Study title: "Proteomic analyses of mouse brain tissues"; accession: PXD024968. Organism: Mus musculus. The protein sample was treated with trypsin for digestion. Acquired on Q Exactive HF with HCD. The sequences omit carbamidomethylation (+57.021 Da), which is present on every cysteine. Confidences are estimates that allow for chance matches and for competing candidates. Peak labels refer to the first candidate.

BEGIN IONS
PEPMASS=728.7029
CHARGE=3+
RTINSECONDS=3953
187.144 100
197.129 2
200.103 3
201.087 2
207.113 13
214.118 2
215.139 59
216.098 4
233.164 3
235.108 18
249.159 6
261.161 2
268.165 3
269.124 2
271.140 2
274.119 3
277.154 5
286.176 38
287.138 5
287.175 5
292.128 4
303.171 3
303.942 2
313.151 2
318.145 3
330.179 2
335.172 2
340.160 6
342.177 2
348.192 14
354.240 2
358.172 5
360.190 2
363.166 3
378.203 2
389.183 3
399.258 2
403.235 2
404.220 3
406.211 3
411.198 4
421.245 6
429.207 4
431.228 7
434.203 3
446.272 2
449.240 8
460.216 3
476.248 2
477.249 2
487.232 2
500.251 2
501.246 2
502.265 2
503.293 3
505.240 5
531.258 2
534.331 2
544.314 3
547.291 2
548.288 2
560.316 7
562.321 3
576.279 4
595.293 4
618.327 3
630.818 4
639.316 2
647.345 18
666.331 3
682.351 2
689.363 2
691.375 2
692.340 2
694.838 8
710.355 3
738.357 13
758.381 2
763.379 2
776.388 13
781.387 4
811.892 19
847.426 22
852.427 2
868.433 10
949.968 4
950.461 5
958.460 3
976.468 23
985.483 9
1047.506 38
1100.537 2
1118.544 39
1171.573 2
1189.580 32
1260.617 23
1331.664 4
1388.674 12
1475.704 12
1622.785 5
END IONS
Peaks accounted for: 446.272 y5 | 503.293 y6 | 560.316 y7 | 647.345 y8 | 776.388 y9 | 847.426 y10 | 976.468 y11 | 1047.506 y12 | 1118.544 y13 | 1189.580 y14 | 595.293 y14++ | 1260.617 y15 | 630.818 y15++ | 1331.664 y16 | 666.331 y16++ | 1388.674 y17 | 694.838 y17++ | 1475.704 y18 | 738.357 y18++ | 1622.785 y19 | 811.892 y19++ | 868.433 y20++ | 949.968 y21++ | 985.483 y22++ | 215.139 b2 | 286.176 b3 | 449.240 b4 | 562.321 b5 | 758.381 y9-H2O | 958.460 y11-H2O | 1100.537 y13-H2O | 1171.573 y14-H2O | 197.129 b2-H2O | 268.165 b3-H2O | 431.228 b4-H2O | 544.314 b5-H2O | 691.375 b6-H2O | 187.144 a2 | 421.245 a4 | 534.331 a5 | 200.103 int GAA | 201.087 int AE | 207.113 int AY-CO | 214.118 int AAA | 216.098 int SGA | 233.164 int LF-CO | 235.108 int AY | 249.159 int YL-CO | 261.161 int LF | 271.140 int GAAA | 274.119 int FSG-H2O | 277.154 int YL | 292.128 int FSG | 348.192 int LAY | 363.166 int FSGA
Best hit: TLAYLFSGAAAAAEAESGGGGGKK
Confidence in the match: very high
PTMs: none
Chemical formula: C95H150N26O33
Theoretical neutral mass: 2183.0859 Da
Error: +0.5 ppm
Share of listed intensity explained: 84%
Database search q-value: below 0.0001
Source protein: Myosin-1 (Myh1, Q5SX40)
Position in protein: 619-642
Organism: Mus musculus
Neutral mass: 2183.087 Da